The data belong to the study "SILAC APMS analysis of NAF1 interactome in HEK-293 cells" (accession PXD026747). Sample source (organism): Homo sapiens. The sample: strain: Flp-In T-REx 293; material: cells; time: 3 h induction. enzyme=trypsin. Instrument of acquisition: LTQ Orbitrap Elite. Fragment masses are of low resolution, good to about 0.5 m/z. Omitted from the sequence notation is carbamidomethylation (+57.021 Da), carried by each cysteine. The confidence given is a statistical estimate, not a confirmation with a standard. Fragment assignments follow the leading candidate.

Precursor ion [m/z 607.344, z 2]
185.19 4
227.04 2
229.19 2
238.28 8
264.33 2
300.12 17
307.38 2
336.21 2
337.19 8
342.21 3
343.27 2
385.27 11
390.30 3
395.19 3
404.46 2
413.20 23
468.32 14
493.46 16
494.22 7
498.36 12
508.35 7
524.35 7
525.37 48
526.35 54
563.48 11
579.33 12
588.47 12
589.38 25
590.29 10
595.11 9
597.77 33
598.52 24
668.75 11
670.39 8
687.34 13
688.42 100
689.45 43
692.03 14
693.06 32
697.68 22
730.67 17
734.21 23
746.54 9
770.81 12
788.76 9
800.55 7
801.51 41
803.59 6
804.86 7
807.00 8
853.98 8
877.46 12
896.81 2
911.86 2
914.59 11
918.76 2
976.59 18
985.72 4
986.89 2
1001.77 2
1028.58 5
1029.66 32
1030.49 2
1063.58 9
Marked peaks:
b2: 185.19
y2: 238.28
b3: 300.12
y3: 337.19
a4: 385.27
b4-H2O: 395.19
b4: 413.20
y4: 468.32
a5: 498.36
y5: 525.37
b5: 526.35
parent-H2O^2: 598.52
y6-H2O: 670.39
y6: 688.42
b7: 746.54
y7: 801.51
b8: 877.46
y8: 914.59
b9: 976.59
y9: 1029.66
y9 iso1: 1030.49
b10: 1063.58
Leading candidate: ALDLLYGMVSK[Label:2H(4)]
Assignment confidence: very strong
Modified residues: a SILAC label on K11
Calculated monoisotopic mass: 1212.6726 Da
Share of listed intensity explained: 53%
Backbone bonds with an ion: 9 of 10
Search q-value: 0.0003
Protein: AP-3 complex subunit delta-1 (AP3D1, O14617)
Order taken from the database: A1-L2